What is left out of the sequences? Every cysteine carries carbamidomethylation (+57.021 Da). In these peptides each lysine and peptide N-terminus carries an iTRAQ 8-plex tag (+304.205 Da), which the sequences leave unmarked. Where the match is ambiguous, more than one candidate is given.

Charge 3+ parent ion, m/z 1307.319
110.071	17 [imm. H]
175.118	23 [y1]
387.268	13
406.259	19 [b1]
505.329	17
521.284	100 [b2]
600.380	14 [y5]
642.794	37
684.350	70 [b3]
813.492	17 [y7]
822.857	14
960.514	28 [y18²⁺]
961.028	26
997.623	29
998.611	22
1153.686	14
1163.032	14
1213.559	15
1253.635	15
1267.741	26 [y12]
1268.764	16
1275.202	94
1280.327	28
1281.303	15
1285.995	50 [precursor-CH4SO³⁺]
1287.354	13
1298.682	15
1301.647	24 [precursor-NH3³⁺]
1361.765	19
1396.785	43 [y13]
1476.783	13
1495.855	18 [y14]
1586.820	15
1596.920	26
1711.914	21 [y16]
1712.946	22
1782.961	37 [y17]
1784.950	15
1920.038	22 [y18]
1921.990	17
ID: TDYPSACNAM[Oxidation]ETLLLHADTVENGVALNVLQALR
Probability correct: 90%
Modified residues: oxidation on M10; Monoisotopic mass: 3918.9762 Da; Cleavages seen: 12 of 32; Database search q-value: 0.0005; Species: Phaeodactylum tricornutum; Order not fixed by the main ion series: P4-L15, D18-T19, N22-L26, N27-V28, L29-L32

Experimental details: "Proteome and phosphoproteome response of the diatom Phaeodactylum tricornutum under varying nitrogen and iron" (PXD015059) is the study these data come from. Biological source: Phaeodactylum tricornutum. The sample: material: cells. The proteins had been digested by trypsin. Mass spectrometer used: LTQ Orbitrap Velos.